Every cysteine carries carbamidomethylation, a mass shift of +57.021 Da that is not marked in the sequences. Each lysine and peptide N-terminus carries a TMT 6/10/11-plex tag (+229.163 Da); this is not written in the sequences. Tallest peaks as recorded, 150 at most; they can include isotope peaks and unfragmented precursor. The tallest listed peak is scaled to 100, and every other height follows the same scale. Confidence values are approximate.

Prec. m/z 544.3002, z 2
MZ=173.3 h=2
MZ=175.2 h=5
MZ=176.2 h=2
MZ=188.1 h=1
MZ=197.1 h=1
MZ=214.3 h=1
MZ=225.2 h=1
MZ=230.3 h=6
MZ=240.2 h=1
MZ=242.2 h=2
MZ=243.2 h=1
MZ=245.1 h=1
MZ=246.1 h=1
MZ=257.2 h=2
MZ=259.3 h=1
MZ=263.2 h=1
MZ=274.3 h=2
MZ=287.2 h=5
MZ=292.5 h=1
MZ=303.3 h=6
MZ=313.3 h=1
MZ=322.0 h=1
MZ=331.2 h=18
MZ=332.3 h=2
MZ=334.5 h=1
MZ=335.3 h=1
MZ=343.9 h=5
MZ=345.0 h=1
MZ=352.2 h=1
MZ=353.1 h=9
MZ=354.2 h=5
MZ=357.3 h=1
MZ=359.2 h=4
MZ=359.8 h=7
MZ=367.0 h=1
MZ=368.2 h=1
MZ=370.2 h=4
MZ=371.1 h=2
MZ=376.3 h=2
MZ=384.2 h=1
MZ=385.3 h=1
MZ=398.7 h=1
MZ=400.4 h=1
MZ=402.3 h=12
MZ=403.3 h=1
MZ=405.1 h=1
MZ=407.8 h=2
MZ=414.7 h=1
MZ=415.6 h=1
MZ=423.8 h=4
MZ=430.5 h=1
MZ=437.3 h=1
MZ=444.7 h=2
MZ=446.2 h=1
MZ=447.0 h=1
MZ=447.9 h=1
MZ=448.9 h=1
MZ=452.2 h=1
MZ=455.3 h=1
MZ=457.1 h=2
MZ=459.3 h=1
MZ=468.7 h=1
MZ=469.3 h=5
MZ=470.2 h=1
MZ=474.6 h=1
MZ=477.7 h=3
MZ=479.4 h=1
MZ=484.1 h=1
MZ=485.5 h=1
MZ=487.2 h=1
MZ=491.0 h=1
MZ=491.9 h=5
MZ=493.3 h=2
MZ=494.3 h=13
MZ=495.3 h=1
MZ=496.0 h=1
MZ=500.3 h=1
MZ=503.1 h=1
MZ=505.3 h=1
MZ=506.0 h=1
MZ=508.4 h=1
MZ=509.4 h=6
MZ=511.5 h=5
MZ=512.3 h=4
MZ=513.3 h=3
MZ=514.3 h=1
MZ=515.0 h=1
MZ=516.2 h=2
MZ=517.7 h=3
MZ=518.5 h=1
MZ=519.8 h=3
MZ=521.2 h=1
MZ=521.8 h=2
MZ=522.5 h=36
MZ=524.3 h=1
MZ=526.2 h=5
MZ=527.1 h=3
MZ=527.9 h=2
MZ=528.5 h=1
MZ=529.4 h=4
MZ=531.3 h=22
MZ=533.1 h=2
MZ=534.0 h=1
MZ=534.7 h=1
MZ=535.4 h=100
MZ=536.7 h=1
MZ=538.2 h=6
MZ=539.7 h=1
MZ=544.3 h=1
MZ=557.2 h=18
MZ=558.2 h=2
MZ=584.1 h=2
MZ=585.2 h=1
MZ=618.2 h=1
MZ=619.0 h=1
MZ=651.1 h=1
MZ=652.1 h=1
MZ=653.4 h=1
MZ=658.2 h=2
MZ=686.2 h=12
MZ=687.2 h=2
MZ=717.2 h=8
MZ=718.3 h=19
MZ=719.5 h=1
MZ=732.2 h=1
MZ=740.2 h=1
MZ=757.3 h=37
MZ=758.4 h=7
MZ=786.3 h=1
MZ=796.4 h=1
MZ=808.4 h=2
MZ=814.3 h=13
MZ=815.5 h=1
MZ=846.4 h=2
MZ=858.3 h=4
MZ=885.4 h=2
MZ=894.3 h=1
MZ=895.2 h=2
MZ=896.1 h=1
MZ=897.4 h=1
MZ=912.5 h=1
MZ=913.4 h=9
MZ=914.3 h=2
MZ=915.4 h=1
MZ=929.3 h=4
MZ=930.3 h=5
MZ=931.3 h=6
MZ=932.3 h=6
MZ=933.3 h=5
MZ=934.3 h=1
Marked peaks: 175.2 y1, 402.3 y3, 531.3 y4, 757.3 y6, 331.2 b1, 557.2 b3, 686.2 b4, 814.3 b5, 913.4 b6, 303.3 a1, 529.4 a3, 535.4 p-18^2, 403.3 y3+i, 558.2 b3+i, 687.2 b4+i, 758.4 y6+i, 815.5 b5+i, 914.3 b6+i
Sequences that fit:
#1 TPEEQVR (good, 90%)
Elemental formula: C43[13C]4H79N12[15N]O16; Theoretical neutral mass: 1086.5872 Da; Error: -1.3 ppm; Matched intensity: 46%; From protein: Nitric oxide-associated protein 1 (Noa1, Q9JJG9); Protein's organism: Mus musculus; Precursor neutral mass: 1086.586 Da; Residues the ladder does not order: P2-E3

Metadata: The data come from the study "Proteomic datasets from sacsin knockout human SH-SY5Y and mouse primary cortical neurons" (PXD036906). Sample organism: Mus musculus. The protease used was trypsin. Fragmented by CID. Fragment tolerance: 0.5 m/z.